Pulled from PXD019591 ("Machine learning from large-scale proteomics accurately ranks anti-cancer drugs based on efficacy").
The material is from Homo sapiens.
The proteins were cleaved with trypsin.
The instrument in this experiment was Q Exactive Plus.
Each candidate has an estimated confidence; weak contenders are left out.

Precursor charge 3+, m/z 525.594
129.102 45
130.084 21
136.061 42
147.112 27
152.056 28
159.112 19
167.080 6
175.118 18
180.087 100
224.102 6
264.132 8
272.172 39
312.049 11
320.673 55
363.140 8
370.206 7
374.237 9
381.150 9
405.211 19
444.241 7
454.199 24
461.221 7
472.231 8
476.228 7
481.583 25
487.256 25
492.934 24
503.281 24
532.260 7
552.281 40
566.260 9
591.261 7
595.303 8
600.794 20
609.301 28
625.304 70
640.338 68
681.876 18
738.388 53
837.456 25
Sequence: NGS(+79.97)RLDIVHENLK, 99%
Mods: phosphorylation on S3 | Calculated monoisotopic mass: 1573.7614 Da | Explained intensity: 54% | Cleavages seen: 5 of 12 | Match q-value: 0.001 | Protein match: Cyclin-dependent kinase 17 (CDK17, Q00537) | Residues: 90-102 | Species: Homo sapiens | Order not shown by the fragments: N1-I7, N11-L12
Annotated peaks: 625.30 is b6-H3PO4, 640.34 is y5, 320.67 is y5^2, 738.39 is b7-H3PO4, 129.10 is y1-H2O, 552.28 is b10-H3PO4^2, 609.30 is b11-H3PO4^2, 147.11 is y1, 837.46 is b8-H3PO4, 503.28 is y4, 492.93 is parent-H3PO4^3, 130.08 is y1-NH3, 681.88 is y12-H3PO4^2, 381.15 is int HEN, 374.24 is y3, 363.14 is int HEN-H2O, 370.21 is y6^2